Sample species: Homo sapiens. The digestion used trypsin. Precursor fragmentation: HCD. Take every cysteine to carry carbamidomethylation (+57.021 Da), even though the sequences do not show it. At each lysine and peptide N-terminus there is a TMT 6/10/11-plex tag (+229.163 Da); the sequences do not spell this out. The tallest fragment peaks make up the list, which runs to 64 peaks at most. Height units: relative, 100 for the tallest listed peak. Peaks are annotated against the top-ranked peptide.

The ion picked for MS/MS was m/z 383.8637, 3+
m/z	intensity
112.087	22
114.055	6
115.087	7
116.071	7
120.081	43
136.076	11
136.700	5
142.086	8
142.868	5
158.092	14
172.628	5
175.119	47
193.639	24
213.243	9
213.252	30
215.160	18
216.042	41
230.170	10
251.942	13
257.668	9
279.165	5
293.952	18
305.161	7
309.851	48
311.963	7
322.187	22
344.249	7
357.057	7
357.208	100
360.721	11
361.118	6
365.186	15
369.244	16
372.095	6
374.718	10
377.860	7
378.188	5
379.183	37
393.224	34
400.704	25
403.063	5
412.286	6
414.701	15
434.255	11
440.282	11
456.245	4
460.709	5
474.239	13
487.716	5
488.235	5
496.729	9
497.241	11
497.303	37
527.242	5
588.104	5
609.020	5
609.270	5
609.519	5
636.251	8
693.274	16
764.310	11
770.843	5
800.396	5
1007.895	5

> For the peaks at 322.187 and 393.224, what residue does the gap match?
gap=71.037; residue=alanine (A); residue mass=71.037

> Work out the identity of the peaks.
y1 at 175.119 | y2 at 322.187 | y3 at 393.224 | y4 at 636.251 | y5 at 693.274 | y6 at 764.310 | b1 2+ at 193.639 | b3 2+ at 257.668 | b4 2+ at 379.183 | b5 2+ at 414.701 | b6 2+ at 488.235 | y1-NH3 at 158.092 | y2-NH3 at 305.161 | b2-NH3 at 440.282 | b3-NH3 at 497.303 | precursor-H2O 3+ at 377.860 | precursor-NH3 3+ at 378.188 | internal AGY(ph) at 372.095 | imm R-NH3 at 112.087 | imm F at 120.081 | imm Y at 136.076 | imm Y(ph) at 216.042 | whole tag at 230.170

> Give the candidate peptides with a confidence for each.
RAGY(ph)AFR
How sure: 0.99

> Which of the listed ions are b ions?
b1, b3, b4, b5 and b6.

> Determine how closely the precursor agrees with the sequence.
The m/z should be 383.8638 in theory, so the error is -0.2 ppm.

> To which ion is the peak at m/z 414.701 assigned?
m/z 414.701 = b5 2+; the first 5 residues (RAGYA), charge 2+.